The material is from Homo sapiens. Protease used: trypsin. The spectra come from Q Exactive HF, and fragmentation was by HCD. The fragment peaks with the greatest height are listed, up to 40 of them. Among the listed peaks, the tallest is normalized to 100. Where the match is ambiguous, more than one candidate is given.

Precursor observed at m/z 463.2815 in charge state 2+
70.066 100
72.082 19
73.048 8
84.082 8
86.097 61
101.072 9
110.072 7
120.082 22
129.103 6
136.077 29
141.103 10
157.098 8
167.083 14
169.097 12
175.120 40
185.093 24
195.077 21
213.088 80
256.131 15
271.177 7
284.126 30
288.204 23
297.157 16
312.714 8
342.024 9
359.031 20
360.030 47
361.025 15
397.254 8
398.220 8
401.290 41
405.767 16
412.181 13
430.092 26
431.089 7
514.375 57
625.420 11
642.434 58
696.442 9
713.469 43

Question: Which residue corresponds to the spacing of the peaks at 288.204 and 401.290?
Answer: A gap of 113.086 fits leucine or isoleucine (L/I), residue mass 113.084.

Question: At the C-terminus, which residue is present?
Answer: R, arginine.

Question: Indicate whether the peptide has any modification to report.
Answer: Yes, namely formylation on the N-terminus.

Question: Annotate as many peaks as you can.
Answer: 175.120 -> y1, 288.204 -> y2, 401.290 -> y3, 514.375 -> y4, 642.434 -> y5, 713.469 -> y6, 405.767 -> y7++, 213.088 -> b2, 284.126 -> b3, 412.181 -> b4, 271.177 -> y2-NH3, 696.442 -> y6-NH3, 397.254 -> y7-NH3++, 195.077 -> b2-H2O, 185.093 -> a2, 256.131 -> a3, 141.103 -> internal PA-CO, 169.097 -> internal PA, 297.157 -> internal PAQ, 70.066 -> imm(P), 86.097 -> imm(L/I), 101.072 -> imm(Q)

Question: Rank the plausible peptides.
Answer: [+27.9949]-SPAQILLR
Probability correct: 0.90

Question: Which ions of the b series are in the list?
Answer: b2, b3 and b4.

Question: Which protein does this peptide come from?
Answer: Aldo-keto reductase family 1 member A1 (AKR1A1, P14550), residues 244 to 251; the same sequence is also encoded elsewhere (other genes: 1).